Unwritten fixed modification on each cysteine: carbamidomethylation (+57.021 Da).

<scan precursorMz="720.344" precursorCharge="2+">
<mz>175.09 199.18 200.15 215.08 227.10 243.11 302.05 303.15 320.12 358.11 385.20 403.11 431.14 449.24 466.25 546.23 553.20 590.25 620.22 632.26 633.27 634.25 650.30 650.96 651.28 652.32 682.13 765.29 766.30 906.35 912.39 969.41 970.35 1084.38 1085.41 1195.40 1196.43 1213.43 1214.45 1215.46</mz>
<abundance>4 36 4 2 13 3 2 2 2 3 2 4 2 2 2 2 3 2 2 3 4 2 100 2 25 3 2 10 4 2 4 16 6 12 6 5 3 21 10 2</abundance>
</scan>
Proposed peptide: LIEDGFDPSYGAR - 99%
PTMs: none; Calculated monoisotopic mass: 1438.6729 Da; Share of listed intensity explained: 80%; Neutral mass: 1438.673 Da
Interpreted peaks:
* 175.09 = y1
* 199.18 = a2
* 227.10 = b2
* 303.15 = y3
* 449.24 = y4-NH3
* 466.25 = y4
* 553.20 = y5
* 632.26 = y6-H2O
* 633.27 = y6-NH3
* 634.25 = y6-NH3 iso1
* 650.30 = y6
* 765.29 = y7
* 766.30 = y7 iso1
* 912.39 = y8
* 969.41 = y9
* 970.35 = y9 iso1
* 1084.38 = y10
* 1085.41 = y10 iso1
* 1195.40 = y11-H2O
* 1213.43 = y11
* 1214.45 = y11 iso1

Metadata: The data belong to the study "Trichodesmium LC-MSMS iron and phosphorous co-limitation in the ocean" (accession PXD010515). The sample originates from Trichodesmium erythraeum IMS101. Sample conditions: strain: IMS101. Proteolysis: trypsin. Instrument = Orbitrap Fusion. Low-resolution MS/MS; allow 0.5 m/z on fragment masses.